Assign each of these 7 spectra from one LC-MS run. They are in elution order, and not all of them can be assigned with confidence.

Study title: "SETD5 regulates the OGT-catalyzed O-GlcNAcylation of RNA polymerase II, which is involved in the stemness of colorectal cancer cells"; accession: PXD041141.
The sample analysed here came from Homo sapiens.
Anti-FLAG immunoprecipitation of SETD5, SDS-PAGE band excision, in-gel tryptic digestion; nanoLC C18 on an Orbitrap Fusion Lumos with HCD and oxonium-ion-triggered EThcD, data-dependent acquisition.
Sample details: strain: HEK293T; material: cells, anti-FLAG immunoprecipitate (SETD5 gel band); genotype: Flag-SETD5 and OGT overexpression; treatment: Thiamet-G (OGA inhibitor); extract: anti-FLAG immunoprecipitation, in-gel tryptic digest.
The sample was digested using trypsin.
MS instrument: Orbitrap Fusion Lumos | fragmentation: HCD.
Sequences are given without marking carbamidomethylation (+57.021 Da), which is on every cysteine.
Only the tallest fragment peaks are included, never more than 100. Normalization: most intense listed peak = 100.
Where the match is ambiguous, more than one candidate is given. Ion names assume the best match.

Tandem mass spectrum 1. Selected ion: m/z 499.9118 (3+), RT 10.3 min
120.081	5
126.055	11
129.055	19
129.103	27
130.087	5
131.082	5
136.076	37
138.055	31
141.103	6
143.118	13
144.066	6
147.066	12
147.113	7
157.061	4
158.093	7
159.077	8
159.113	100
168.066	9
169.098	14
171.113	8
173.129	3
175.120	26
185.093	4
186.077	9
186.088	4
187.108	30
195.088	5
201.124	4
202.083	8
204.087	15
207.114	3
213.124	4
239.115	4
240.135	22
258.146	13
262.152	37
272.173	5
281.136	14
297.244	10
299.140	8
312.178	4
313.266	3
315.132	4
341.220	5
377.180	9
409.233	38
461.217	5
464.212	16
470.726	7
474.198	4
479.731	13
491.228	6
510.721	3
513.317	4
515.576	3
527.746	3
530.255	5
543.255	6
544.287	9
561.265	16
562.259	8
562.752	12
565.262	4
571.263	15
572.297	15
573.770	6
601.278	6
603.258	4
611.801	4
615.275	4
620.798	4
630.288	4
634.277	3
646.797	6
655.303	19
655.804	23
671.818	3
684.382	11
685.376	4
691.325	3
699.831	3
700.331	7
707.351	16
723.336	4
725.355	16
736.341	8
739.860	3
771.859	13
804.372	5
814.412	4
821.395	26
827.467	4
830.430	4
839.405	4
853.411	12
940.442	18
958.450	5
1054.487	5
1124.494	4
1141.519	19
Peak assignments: 131.08 SA-CO internal, 136.08 Imm-Y, 143.12 AV-CO internal, 158.09 y(1)-NH3, 159.08 SA internal, 159.11 a(2), 169.10 b(2)-H2O, 171.11 AV internal, 175.12 y(1), 187.11 b(2), 202.08 SN internal, 240.14 b(3)-H2O, 258.15 b(3), 312.18 y(2), 409.23 y(3), 470.73 y(7)²⁺, 527.75 y(8)²⁺, 562.26 y(9)-H2O²⁺, 562.75 y(9)-NH3²⁺, 571.26 y(9)²⁺, 572.30 y(4), 620.80 y(10)²⁺, 691.33 y(12)-NH3²⁺, 699.83 y(12)²⁺, 725.36 y(5), 853.41 y(6), 940.44 y(7), 1054.49 y(8), 1124.49 y(9)-NH3, 1141.52 y(9)
Proposed peptide: VSAVSNSQH[Oxidation]YPHR, highly likely, 90%

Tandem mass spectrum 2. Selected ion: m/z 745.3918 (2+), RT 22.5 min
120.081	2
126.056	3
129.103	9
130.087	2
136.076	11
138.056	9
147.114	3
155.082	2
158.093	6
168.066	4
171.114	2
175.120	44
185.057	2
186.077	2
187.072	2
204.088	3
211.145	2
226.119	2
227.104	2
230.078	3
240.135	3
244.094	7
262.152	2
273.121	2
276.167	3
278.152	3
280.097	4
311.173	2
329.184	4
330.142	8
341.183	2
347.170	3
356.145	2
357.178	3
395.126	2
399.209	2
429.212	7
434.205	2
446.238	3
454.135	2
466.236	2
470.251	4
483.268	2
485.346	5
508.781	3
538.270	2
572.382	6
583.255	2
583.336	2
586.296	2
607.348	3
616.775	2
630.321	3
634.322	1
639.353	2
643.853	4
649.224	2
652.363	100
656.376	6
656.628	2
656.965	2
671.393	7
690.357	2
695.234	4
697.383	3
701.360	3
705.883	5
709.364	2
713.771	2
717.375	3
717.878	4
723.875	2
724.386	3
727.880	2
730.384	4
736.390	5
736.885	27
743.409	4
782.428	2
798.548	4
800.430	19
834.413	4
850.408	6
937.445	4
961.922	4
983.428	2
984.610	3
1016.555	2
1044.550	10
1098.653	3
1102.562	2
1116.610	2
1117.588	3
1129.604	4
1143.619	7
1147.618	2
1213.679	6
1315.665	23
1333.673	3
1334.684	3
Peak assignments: 136.08 Imm-Y, 158.09 y(1)-NH3, 171.11 GL internal, 175.12 y(1), 187.07 b(2), 211.15 PL internal, 244.09 b(3), 273.12 y(2)-NH3, 329.18 a(4), 330.14 y(3)-NH3, 347.17 y(3), 357.18 b(4), 429.21 y(4)-NH3, 446.24 y(4), 466.24 b(9)²⁺, 639.35 y(6)-NH3, 643.85 y(12)-NH3²⁺, 652.36 y(12)²⁺, 656.38 y(6), 690.36 b(6), 701.36 y(13)-NH3²⁺, 736.39 p-H2O²⁺, 736.89 p-NH3²⁺, 743.41 y(7), 800.43 y(8), 834.41 b(8), 1016.56 a(10), 1044.55 b(10), 1143.62 b(11), 1315.67 b(13)
Proposed peptide: ADGLYR[Methyl]GSPLVGDR, highly likely, 85%

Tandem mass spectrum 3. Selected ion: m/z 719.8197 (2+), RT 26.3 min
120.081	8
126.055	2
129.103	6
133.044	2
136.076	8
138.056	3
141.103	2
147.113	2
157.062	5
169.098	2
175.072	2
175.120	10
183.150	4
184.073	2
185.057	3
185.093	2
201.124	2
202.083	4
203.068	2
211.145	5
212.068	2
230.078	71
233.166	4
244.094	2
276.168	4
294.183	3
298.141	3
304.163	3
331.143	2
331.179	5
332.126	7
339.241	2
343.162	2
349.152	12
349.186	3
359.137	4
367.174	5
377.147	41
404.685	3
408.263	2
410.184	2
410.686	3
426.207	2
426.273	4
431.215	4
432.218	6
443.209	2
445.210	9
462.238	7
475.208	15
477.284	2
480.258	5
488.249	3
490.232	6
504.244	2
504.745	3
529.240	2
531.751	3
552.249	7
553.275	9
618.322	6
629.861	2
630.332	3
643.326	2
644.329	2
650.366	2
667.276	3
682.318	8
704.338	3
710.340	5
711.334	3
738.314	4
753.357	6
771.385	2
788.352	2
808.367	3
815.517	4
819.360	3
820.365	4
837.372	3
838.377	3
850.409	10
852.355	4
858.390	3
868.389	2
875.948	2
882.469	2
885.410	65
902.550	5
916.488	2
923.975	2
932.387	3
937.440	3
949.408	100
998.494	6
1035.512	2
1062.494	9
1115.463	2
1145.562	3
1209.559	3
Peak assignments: 120.08 Imm-F, 175.12 y(1), 183.15 LP-CO internal, 202.08 a(2), 211.15 LP internal, 212.07 b(2)-H2O, 230.08 b(2), 276.17 y(2), 349.15 a(3), 359.14 b(3)-H2O, 377.15 b(3), 443.21 y(8)-CH4SO²⁺, 462.24 a(4), 475.21 y(8)²⁺, 488.25 y(4)-CH4SO, 490.23 b(4), 531.75 y(9)²⁺, 552.25 y(4), 667.28 y(5), 738.31 y(6), 788.35 y(7)-CH4SO, 852.36 y(7), 885.41 y(8)-CH4SO, 932.39 y(8)-NH3, 949.41 y(8), 998.49 y(9)-CH4SO, 1062.49 y(9), 1145.56 y(10)-CH4SO, 1209.56 y(10)
Proposed peptide: NN[Deamidated]FLPNADM[Oxidation]ETR, about even, 60% / N[Deamidated]NFLPNADM[Oxidation]ETR, about even, 40%
These differ only in where the modification sits.

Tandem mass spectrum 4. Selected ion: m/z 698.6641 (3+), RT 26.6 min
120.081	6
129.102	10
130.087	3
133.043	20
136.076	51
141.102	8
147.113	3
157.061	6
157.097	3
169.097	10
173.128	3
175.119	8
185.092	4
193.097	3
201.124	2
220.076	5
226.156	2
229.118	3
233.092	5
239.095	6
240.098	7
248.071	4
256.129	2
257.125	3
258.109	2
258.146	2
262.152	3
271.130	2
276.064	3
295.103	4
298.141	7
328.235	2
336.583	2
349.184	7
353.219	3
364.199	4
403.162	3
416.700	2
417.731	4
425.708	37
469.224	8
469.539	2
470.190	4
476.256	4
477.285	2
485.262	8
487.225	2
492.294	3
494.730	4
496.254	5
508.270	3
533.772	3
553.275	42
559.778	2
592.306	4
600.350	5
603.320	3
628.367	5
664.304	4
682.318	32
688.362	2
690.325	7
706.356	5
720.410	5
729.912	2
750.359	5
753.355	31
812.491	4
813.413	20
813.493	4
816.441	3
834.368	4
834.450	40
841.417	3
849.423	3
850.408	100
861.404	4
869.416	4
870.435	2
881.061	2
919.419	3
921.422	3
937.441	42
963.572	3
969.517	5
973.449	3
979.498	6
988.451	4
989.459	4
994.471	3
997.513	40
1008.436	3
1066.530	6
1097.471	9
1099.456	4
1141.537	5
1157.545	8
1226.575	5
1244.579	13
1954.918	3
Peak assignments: 120.08 Imm-F, 133.04 Imm-C(cam), 136.08 Imm-Y, 141.10 PA-CO internal, 157.10 SP-CO internal, 169.10 PA internal, 175.12 y(1), 185.09 SP internal, 201.12 LD-CO internal, 220.08 CS-CO internal, 226.16 b(2), 229.12 LD internal, 240.10 AEG-H2O internal, 248.07 CS internal, 256.13 SPA internal, 258.11 AEG internal, 262.15 y(2), 298.14 PAE internal, 349.18 y(3), 364.20 PLH[Oxidation] internal, 416.70 y(8)-H2O²⁺, 417.73 b(8)²⁺, 425.71 y(8)²⁺, 469.22 y(9)²⁺, 477.29 PLH[Oxidation]L internal, 492.29 b(4), 496.25 y(4), 553.28 y(5), 664.30 y(6)-H2O, 682.32 y(6), 720.41 b(6), 753.36 y(7), 816.44 b(8)-H2O, 834.45 b(8), 850.41 y(8), 937.44 y(9), 969.52 a(9), 979.50 b(9)-H2O, 997.51 b(9), 1097.47 y(10), 1157.55 b(10), 1226.58 b(11)-H2O, 1244.58 b(11)
Proposed peptide: KPLH[Oxidation]LDGGYCSPAEGFSSR, more likely than not, 65% / KP[Oxidation]LHLDGGYCSPAEGFSSR, less likely, 5%
These differ only in where the modification sits.

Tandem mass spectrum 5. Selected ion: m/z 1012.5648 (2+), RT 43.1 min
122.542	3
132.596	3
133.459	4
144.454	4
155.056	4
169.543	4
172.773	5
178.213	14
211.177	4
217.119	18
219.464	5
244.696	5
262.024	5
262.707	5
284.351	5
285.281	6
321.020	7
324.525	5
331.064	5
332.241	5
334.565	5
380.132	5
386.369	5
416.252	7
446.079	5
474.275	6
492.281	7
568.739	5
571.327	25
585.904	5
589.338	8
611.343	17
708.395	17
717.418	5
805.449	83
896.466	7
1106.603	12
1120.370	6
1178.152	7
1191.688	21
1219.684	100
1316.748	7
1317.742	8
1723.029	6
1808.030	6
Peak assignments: 217.12 y(2), 492.28 PPPSL internal, 589.34 PPPPSL internal, 611.34 y(6), 708.40 y(7), 805.45 y(8), 896.47 b(8), 1106.60 b(10), 1191.69 a(11), 1219.68 b(11), 1316.75 b(12), 1317.74 b(12) isotope, 1808.03 b(17)
Proposed peptide: RNPNATELPLLPPPPSLPT, highly likely, 90%

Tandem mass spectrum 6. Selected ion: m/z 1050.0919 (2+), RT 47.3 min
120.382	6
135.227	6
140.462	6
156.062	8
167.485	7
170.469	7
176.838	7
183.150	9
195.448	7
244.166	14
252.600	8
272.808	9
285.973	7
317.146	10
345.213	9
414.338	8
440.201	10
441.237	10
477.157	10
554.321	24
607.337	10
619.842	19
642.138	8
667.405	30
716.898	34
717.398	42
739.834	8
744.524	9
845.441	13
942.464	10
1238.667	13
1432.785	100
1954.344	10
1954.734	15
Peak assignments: 441.24 b(4), 554.32 b(5), 619.84 y(12)²⁺, 667.41 b(6), 716.90 y(14)²⁺, 717.40 y(14)²⁺ isotope, 1432.79 y(14)
Proposed peptide: TELPLLPPPPSLPTIGAETR, about even, 60%

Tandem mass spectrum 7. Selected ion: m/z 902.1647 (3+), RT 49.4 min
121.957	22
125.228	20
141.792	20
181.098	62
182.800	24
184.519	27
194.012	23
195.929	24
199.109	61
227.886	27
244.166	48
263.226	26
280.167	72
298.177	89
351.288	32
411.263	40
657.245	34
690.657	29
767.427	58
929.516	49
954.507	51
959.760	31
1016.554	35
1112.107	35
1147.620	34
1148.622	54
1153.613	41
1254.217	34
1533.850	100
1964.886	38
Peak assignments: 181.10 b(2)-H2O, 199.11 b(2), 244.17 y(2), 280.17 b(3)-H2O, 298.18 b(3), 411.26 b(4), 767.43 y(14)²⁺, 929.52 y(8), 954.51 y(17)²⁺, 1016.55 y(9), 1112.11 y(20)²⁺, 1147.62 y(21)²⁺, 1153.61 y(10), 1533.85 y(14)
Proposed peptide: PTVLATTLNM[Oxidation]LPGLIHSPLICTTPK, highly likely, 90%